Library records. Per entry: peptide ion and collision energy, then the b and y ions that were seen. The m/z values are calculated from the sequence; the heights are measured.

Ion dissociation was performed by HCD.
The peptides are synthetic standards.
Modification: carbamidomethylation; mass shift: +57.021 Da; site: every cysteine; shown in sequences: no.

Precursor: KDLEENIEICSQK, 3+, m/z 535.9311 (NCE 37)
147.113   27 y_1; 244.129   19 b_2; 275.171   16 y_2; 357.213   23 b_3; 362.203   55 y_3; 486.256   24 b_4;
522.234   91 y_4; 615.298   33 b_5; 635.318   100 y_5; 729.341   77 b_6; 730.340   27 b_12²⁺; 764.361   84 y_6;
842.425   24 b_7; 877.445   4 y_7; 971.468   5 b_8

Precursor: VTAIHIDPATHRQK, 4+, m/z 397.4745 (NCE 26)
138.089   2 y_2²⁺; 147.113   2 y_1; 201.123   9 b_2; 261.655   1 b_5²⁺; 272.160   1 b_3; 275.171   1 y_2;
279.828   1 y_7³⁺; 284.669   4 y_4²⁺; 335.193   6 y_5²⁺; 370.712   2 y_6²⁺; 375.711   1 b_7²⁺; 401.551   47 y_10³⁺;
419.238   100 y_7²⁺; 424.237   1 b_8²⁺; 431.272   4 y_3; 439.246   25 y_11³⁺; 462.925   35 y_12³⁺; 476.752   9 y_8²⁺;
480.928   1 b_13³⁺; 496.607   94 y_13³⁺; 510.280   1 b_10²⁺; 522.303   1 b_5; 533.294   18 y_9²⁺; 568.331   6 y_4;
601.823   30 y_10²⁺; 658.365   7 y_11²⁺; 669.379   6 y_5; 693.884   1 y_12²⁺; 740.416   1 y_6; 750.414   1 b_7;
837.469   4 y_7; 952.496   2 y_8; 1065.580   1 y_9

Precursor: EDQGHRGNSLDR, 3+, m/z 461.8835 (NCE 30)
175.119   25 y_1; 245.077   3 b_2; 245.635   1 y_4²⁺; 290.146   8 y_2; 403.230   5 y_3; 409.217   27 y_7²⁺;
477.747   25 y_8²⁺; 490.262   11 y_4; 506.258   100 y_9²⁺; 570.287   44 y_10²⁺; 604.305   4 y_5; 605.266   3 b_11²⁺;
627.800   30 y_11²⁺; 661.326   12 y_6

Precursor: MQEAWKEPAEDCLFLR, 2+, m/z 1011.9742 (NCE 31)
175.119   7 y_1; 260.106   24 b_2; 288.203   1 y_2; 389.149   25 b_3; 435.271   2 y_3; 460.186   26 b_4;
560.776   1 y_9²⁺; 646.265   11 b_5; 689.345   4 y_11²⁺; 708.386   22 y_5; 774.360   3 b_6; 782.385   4 y_12²⁺;
817.903   3 y_13²⁺; 823.413   8 y_6; 882.425   3 y_14²⁺; 903.403   21 b_7; 946.454   3 y_15²⁺; 952.456   3 y_7;
1023.493   3 y_8; 1120.546   100 y_9; 1249.588   42 y_10; 1377.683   26 y_11; 1563.762   10 y_12; 1634.800   2 y_13;
1763.842   2 y_14

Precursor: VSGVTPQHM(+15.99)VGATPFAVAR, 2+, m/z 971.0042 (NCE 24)
175.119   27 y_1; 244.129   17 b_3; 246.156   26 y_2; 345.224   17 y_3; 444.245   28 b_5; 660.383   38 y_6;
669.357   15 b_7; 749.385   100 y_14²⁺; 761.430   16 y_7; 799.909   14 y_15²⁺; 806.416   16 b_8; 889.489   39 y_9;
953.451   38 b_9; 988.557   27 y_10; 1135.593   12 y_11; 1272.652   14 y_12; 1497.763   17 y_14

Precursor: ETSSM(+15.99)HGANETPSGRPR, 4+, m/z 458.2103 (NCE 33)
175.119   6 y_1; 231.098   11 b_2; 335.193   77 y_6²⁺; 385.717   65 y_7²⁺; 426.881   53 y_12³⁺; 450.238   16 y_8²⁺;
475.893   29 y_13³⁺; 504.904   44 y_14³⁺; 507.260   51 y_9²⁺; 533.915   100 y_15³⁺; 542.778   23 y_10²⁺; 571.289   89 y_11²⁺;
639.819   54 y_12²⁺; 669.379   19 y_6

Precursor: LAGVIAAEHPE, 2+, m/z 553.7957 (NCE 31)
148.060   17 y_1; 185.128   54 b_2; 242.150   71 b_3; 245.113   19 y_2; 341.218   50 b_4; 382.172   24 y_3;
383.690   8 y_7²⁺; 454.302   5 b_5; 497.254   1 y_10²⁺; 511.215   9 y_4; 525.340   2 b_6; 582.252   30 y_5;
653.289   78 y_6; 725.419   1 b_8; 766.373   100 y_7; 862.478   1 b_9; 865.441   7 y_8; 922.463   55 y_9;
993.500   18 y_10

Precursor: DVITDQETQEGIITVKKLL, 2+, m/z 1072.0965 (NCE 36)
132.102   1 y_1; 215.103   100 b_2; 245.186   5 y_2; 328.187   43 b_3; 373.281   38 y_3; 429.234   23 b_4;
501.376   49 y_4; 544.261   6 b_5; 600.444   12 y_5; 671.919   1 y_12²⁺; 672.320   5 b_6; 701.492   24 y_6;
800.469   3 y_14²⁺; 801.362   11 b_7; 814.576   13 y_7; 857.983   3 y_15²⁺; 902.410   4 b_8; 908.507   8 y_16²⁺;
927.660   1 y_8; 965.049   4 y_17²⁺; 984.682   7 y_9; 1006.549   2 b_18²⁺; 1030.469   2 b_9; 1113.724   6 y_10;
1159.511   3 b_10; 1216.533   3 b_11; 1241.783   3 y_11; 1329.617   1 b_12; 1342.830   7 y_12; 1471.873   1 y_13

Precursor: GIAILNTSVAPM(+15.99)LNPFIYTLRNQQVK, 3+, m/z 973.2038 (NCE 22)
147.113   1 y_1; 171.113   3 b_2; 242.150   31 b_3; 246.181   1 y_2; 355.234   43 b_4; 374.240   1 y_3;
468.318   25 b_5; 575.322   2 y_9²⁺; 582.361   7 b_6; 631.864   1 y_10²⁺; 683.409   10 b_7; 753.925   3 y_12²⁺;
770.441   7 b_8; 772.442   1 y_6; 810.946   2 y_13²⁺; 867.489   2 y_14²⁺; 869.509   8 b_9; 940.546   14 b_10;
941.006   1 y_15²⁺; 989.533   100 y_16²⁺; 1025.051   83 y_17²⁺; 1074.585   33 y_18²⁺; 1118.101   36 y_19²⁺; 1149.637   1 y_9;
1168.625   23 y_20²⁺; 1225.647   41 y_21²⁺; 1282.189   21 y_22²⁺; 1338.731   1 y_23²⁺; 1374.249   1 y_24²⁺; 1506.843   1 y_12

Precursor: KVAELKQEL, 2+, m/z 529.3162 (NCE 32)
132.102   27 y_1; 228.171   25 b_2; 261.145   8 y_2; 299.208   8 b_3; 335.218   2 b_6²⁺; 389.203   16 y_3;
399.248   8 b_7²⁺; 428.250   13 b_4; 463.769   18 b_8²⁺; 517.298   49 y_4; 541.334   42 b_5; 630.382   36 y_5;
669.429   36 b_6; 759.425   20 y_6; 797.488   19 b_7; 830.462   100 y_7; 926.531   7 b_8; 929.530   37 y_8

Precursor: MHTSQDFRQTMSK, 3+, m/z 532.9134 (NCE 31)
147.113   14 y_1; 234.145   16 y_2; 269.107   65 b_2; 365.185   2 y_3; 370.154   7 b_3; 375.700   1 y_6²⁺;
449.234   100 y_7²⁺; 466.233   2 y_4; 506.748   1 y_8²⁺; 566.254   1 b_9²⁺; 570.777   5 y_9²⁺; 585.245   1 b_5;
594.292   2 y_5; 614.293   18 y_10²⁺; 616.777   8 b_10²⁺; 664.817   92 y_11²⁺; 700.272   12 b_6; 725.814   3 b_12²⁺;
733.346   24 y_12²⁺; 897.461   3 y_7; 1012.488   3 y_8; 1140.547   1 y_9; 1227.579   1 y_10

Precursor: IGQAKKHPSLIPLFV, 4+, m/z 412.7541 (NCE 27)
118.086   20 y_1; 171.113   1 b_2; 265.155   14 y_2; 299.171   3 b_3; 354.214   1 b_10³⁺; 370.208   1 b_4;
391.908   5 b_11³⁺; 424.259   2 b_12³⁺; 474.275   2 b_9²⁺; 493.301   1 y_13³⁺; 530.817   21 b_10²⁺; 587.359   100 b_11²⁺;
626.398   1 b_6; 635.885   17 b_12²⁺; 692.427   23 b_13²⁺; 1060.626   1 b_10; 1173.710   1 b_11